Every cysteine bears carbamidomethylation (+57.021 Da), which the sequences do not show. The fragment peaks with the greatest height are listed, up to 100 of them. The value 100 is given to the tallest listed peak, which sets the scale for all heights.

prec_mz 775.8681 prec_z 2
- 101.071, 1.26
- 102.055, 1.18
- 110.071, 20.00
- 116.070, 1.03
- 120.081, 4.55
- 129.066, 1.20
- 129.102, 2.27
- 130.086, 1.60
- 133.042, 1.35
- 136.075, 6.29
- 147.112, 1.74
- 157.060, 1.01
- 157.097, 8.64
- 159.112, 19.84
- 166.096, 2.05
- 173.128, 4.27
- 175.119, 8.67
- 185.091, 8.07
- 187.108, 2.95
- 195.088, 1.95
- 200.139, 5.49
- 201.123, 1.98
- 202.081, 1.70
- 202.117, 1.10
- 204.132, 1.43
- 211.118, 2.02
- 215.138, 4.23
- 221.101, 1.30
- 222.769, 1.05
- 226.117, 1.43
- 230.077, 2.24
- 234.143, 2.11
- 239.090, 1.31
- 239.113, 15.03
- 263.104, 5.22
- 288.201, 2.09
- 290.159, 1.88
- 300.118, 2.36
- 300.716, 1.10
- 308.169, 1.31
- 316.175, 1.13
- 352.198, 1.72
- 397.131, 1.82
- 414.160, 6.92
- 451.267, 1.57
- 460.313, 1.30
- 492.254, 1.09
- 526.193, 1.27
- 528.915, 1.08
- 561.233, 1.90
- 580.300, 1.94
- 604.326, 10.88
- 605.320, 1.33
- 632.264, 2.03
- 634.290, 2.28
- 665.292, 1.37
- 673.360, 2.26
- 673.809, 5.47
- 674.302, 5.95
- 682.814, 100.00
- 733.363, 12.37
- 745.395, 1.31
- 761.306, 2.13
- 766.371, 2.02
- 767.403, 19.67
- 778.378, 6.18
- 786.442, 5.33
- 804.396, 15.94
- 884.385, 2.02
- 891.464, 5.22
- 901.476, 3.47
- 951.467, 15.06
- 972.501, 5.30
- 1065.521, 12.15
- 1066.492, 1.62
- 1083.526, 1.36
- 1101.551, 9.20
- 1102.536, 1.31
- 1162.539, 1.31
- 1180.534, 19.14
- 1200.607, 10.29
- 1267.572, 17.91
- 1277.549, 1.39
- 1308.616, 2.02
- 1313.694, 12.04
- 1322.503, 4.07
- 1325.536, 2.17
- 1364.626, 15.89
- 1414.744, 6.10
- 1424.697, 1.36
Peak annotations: 682.814 y12++ | 159.112 a2 | 1180.534 y10 | 1267.572 y11 | 804.396 y7 | 1364.626 y12 | 951.467 y8 | 733.363 y6 | 1065.521 y9 | 604.326 y5 | 175.119 y1 | 157.097 int PS-CO | 185.091 int PS | 414.160 int PSN(deam)N | 674.302 y12-NH3++ | 673.809 y12-H2O++ | 120.081 imm(F) | 187.108 b2 | 300.118 int PSN(deam) | 634.290 y11++ | 230.077 int N(deam)N | 288.201 y2 | 632.264 int PSN(deam)NFA | 561.233 int PSN(deam)NF | 202.081 int N(deam)N-CO | 133.042 imm(C(cam)) | 1162.539 y10-H2O | 102.055 imm(E)
Candidate: SVPSN(deam)NFAEGCVLR
How sure: 80%
Alternatives: SVPSNN(deam)FAEGCVLR, probability 20%
Too few site-determining ions to place the modification firmly.
From protein: Laminin subunit alpha-5 (LAMA5, O15230)
Protein positions: 1918-1931
Protein's organism: Homo sapiens

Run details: Biological source: Homo sapiens. Sample conditions: fraction: 01. Fragmentation was carried out by HCD.